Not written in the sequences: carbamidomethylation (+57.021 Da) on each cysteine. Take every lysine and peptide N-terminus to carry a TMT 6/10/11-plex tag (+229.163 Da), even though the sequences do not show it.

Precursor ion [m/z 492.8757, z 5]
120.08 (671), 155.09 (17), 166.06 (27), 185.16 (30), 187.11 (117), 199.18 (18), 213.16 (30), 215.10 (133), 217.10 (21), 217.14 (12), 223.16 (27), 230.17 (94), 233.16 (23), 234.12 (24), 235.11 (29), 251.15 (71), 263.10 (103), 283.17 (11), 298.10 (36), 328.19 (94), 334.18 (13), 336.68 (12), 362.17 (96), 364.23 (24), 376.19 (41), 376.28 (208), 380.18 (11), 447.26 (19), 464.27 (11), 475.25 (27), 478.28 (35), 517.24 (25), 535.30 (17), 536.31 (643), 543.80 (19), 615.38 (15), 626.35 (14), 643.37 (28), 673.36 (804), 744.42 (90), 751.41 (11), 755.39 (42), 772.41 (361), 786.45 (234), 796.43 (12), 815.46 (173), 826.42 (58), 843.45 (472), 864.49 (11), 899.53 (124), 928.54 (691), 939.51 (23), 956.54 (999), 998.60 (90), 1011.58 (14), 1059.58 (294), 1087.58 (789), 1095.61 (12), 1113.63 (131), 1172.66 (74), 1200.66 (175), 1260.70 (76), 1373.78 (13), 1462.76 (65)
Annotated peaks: y1 +K 376.28 | y2 +C 536.31 | y3 +H 673.36 | y4 +I 786.45 | y5 +L 899.53 | y6 +V 998.60 | y7 +D 1113.63 | y8 +F 1260.70 | y9 +L 1373.78 | b3 +QRQ[Deamidated] 643.37 | b4 +E 772.41 | b5 +A 843.45 | b6 +L 956.54 | b7 +M 1087.58 | b8 +L 1200.66 | b10 +FD 1462.76 | y7-H2O 1095.61 | b3-NH3 626.35 | b4-NH3 755.39 | b5-NH3 826.42 | b6-NH3 939.51 | a3 615.38 | a4 744.42 | a5 815.46 | a6 928.54 | a7 1059.58 | a8 1172.66 | internal VL-CO 185.16 | internal DV-CO 187.11 | internal VL 213.16 | internal DV 215.10 | internal IH-CO 223.16 | internal FD-CO 235.11 | internal IH 251.15 | internal FD 263.10 | internal HC 298.10 | internal DVL 328.19 | internal FDV 362.17 | internal LIH 364.23 | internal LFD 376.19 | internal LFDV 475.25 | imm F 120.08 | cleaved tag 230.17
Proposed sequence: QRQ[Deamidated]EALMLFDVLIHCK - 90%; alternatively QR[Deamidated]QEALMLFDVLIHCK - 10%
These differ only in where the modification sits.
Modifications: deamidation on Q3
Monoisotopic mass: 2459.3435 Da
Cleavages seen: 13 of 15
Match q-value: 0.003

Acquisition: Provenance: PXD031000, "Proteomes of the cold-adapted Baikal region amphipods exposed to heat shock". Sample conditions: organism: Gammarus lacustris; material: whole body; mixed conditions: heat shock (24.6 °C, 24 h), control 6 °C before and after exposition, pooled reference. Peptides were produced with trypsin as the protease. The data come from Q Exactive. Peaks come from MaxQuant's processed lists, in which most multiply charged fragments are given as 1+.